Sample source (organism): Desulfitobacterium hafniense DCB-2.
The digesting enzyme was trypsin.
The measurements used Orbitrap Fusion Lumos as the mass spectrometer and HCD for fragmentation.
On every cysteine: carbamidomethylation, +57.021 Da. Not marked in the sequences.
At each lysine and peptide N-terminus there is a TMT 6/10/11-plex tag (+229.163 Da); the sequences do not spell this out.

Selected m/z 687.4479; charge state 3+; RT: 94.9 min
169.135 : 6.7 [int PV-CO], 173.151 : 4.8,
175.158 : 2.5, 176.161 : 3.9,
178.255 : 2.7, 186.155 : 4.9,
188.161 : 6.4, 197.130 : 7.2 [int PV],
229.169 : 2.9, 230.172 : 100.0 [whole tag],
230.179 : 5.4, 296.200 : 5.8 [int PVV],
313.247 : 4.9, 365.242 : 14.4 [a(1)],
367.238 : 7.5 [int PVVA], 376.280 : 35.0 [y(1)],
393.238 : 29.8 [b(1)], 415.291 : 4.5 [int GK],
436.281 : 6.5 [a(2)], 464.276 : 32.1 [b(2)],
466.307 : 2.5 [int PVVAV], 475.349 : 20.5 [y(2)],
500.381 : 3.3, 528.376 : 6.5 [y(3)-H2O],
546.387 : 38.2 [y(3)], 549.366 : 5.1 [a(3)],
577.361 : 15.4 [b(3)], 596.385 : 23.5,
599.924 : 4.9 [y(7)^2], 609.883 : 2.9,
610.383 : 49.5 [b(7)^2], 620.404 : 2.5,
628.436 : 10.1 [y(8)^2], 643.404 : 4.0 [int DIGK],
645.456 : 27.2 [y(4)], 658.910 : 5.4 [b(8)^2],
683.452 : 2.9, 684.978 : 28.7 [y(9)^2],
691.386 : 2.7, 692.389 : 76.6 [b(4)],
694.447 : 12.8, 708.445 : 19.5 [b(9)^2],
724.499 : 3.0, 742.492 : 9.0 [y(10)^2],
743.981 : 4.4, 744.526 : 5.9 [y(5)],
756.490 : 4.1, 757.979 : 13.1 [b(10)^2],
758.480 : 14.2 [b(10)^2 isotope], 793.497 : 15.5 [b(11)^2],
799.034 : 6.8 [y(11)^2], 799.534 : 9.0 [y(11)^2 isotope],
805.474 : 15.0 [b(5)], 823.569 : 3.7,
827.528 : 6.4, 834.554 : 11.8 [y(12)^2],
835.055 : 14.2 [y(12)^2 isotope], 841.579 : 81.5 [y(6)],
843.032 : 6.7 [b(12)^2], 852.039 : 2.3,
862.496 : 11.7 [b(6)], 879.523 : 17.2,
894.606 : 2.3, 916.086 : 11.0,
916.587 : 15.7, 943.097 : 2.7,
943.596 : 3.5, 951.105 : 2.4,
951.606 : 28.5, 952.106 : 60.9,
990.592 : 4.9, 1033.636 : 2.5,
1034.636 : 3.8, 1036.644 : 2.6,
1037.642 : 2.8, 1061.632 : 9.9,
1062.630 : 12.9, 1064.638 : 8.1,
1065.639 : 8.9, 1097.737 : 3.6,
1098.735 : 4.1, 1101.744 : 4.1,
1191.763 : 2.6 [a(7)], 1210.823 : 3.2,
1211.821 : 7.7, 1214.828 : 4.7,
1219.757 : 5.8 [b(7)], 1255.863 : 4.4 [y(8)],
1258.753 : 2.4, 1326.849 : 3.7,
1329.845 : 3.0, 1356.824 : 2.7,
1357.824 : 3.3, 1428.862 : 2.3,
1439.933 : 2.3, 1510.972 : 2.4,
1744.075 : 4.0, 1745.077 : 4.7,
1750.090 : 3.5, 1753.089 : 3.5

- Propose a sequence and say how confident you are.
  YAIDIGKPVVAVK
Estimated confidence: 0.99
Alternative assignments: nothing close

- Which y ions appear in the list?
  y1, y2, y3, y4, y5, y6, y7, y8, y9, y10, y11 and y12.